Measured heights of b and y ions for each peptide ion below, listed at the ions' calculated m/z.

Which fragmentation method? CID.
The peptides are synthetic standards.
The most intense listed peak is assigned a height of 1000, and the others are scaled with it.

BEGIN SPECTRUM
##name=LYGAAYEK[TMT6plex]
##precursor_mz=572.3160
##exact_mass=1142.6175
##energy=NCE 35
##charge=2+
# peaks
(277.155,200) [b2],
(334.176,220) [b3],
(370.213,70) [y4++],
(376.276,920) [y1],
(405.213,210) [b4],
(434.242,450) [y6++],
(476.250,660) [b5],
(505.318,1000) [y2],
(515.774,390) [y7++],
(639.314,500) [b6],
(668.382,950) [y3],
(739.419,410) [y4],
(768.356,120) [b7],
(810.456,80) [y5],
(867.477,220) [y6]
END SPECTRUM

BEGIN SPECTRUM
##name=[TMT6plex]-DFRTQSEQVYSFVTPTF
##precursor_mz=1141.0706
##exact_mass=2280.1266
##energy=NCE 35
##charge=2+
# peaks
(345.197,60) [b1],
(364.187,80) [y3],
(465.234,70) [y4],
(611.307,60) [b8++],
(648.367,20) [b3],
(660.841,80) [b9++],
(742.373,160) [b10++],
(749.414,10) [b4],
(785.889,280) [b11++],
(798.403,20) [y7],
(859.423,430) [b12++],
(877.473,40) [b5],
(895.441,100) [y15++],
(908.957,830) [b13++],
(959.481,1000) [b14++],
(961.467,30) [y8],
(964.505,20) [b6],
(1008.007,40) [b15++],
(1058.531,150) [b16++],
(1093.548,110) [b7],
(1221.606,60) [b8],
(1320.675,160) [b9],
(1483.738,140) [b10],
(1570.770,50) [b11],
(1717.838,60) [b12],
(1789.875,20) [y15],
(1816.907,190) [b13],
(1917.954,160) [b14],
(1936.944,80) [y16]
END SPECTRUM

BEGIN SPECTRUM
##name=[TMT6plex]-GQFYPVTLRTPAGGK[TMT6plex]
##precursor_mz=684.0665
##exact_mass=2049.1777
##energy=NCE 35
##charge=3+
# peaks
(287.192,90) [b1],
(329.708,60) [y5++],
(376.276,100) [y1],
(380.232,10) [y6++],
(415.250,150) [b2],
(433.297,50) [y2],
(458.282,40) [y7++],
(490.319,180) [y3],
(514.824,30) [y8++],
(561.356,110) [y4],
(562.319,240) [b3],
(565.348,30) [y9++],
(614.882,40) [y10++],
(646.372,650) [b9++],
(658.409,660) [y5],
(663.409,1000) [y11++],
(696.896,180) [b10++],
(725.382,420) [b4],
(744.940,150) [y12++],
(745.422,150) [b11++],
(759.456,280) [y6],
(780.940,30) [b12++],
(809.451,40) [b13++],
(818.475,330) [y13++],
(837.962,120) [b14++],
(882.504,80) [y14++],
(915.557,40) [y7],
(921.503,110) [b6],
(1022.551,70) [b7],
(1028.641,10) [y8],
(1135.635,40) [b8],
(1325.810,30) [y11]
END SPECTRUM

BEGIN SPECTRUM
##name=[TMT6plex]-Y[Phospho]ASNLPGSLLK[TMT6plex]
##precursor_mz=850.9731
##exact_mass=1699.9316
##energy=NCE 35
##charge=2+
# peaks
(376.276,320) [y1],
(473.200,160) [b1],
(489.360,200) [y2],
(544.237,110) [b2],
(602.444,130) [y3],
(631.269,40) [b3],
(689.476,110) [y4],
(745.312,650) [b4],
(746.497,140) [y5],
(843.550,1000) [y6],
(858.396,540) [b5],
(955.449,50) [b6],
(956.634,220) [y7],
(1012.470,100) [b7],
(1070.677,90) [y8],
(1099.502,20) [b8],
(1157.709,190) [y9],
(1212.586,40) [b9],
(1228.746,170) [y10],
(1325.670,250) [b10]
END SPECTRUM